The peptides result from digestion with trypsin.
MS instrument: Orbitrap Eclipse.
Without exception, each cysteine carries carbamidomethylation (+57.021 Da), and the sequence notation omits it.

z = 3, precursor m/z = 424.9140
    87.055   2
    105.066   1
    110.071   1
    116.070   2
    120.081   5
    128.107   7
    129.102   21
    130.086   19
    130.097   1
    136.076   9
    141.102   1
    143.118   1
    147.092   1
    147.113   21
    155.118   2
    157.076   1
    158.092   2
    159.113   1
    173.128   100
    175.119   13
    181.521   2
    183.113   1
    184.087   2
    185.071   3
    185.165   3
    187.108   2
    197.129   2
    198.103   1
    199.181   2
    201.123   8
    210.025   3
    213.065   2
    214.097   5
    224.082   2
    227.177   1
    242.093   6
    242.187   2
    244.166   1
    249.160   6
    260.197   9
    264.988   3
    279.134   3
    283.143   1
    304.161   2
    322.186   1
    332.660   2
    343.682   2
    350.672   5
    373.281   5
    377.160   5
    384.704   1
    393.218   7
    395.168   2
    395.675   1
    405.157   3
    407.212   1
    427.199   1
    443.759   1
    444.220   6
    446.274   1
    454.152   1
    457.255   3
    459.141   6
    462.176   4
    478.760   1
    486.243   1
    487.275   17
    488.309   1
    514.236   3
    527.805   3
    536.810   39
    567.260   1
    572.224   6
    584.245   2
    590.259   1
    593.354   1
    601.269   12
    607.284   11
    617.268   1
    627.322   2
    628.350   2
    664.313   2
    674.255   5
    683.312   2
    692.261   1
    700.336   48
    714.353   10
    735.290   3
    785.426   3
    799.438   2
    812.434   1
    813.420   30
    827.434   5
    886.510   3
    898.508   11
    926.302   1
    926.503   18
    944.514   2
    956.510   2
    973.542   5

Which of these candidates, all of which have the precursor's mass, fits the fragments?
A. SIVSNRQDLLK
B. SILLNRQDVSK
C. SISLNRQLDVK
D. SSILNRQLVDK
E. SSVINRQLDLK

A
Series b and y, matched ions: 13 for A, 4 for B, 5 for C, 3 for D and 9 for E.

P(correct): 0.99
Fragment ions: 87.055 is N immonium, 129.102 is y1-H2O, 130.086 is y1-NH3, 147.113 is y1, 159.113 is int. VS-CO, 173.128 is a2, 183.113 is b2-H2O, 187.108 is int. VS, 199.181 is int. LL-CO, 201.123 is b2, 227.177 is int. LL, 242.187 is y2-H2O, 260.197 is y2, 373.281 is y3, 384.704 is b7-NH3(2+), 393.218 is b7(2+), 443.759 is y7(2+), 457.255 is int. VSNR, 478.760 is y8-NH3(2+), 486.243 is int. SNRQ, 487.275 is y8(2+), 488.309 is y4, 514.236 is int. NRQD, 527.805 is y9-H2O(2+), 536.810 is y9(2+), 593.354 is y10(2+), 785.426 is b7, 886.510 is y7, 956.510 is y8-NH3, 973.542 is y8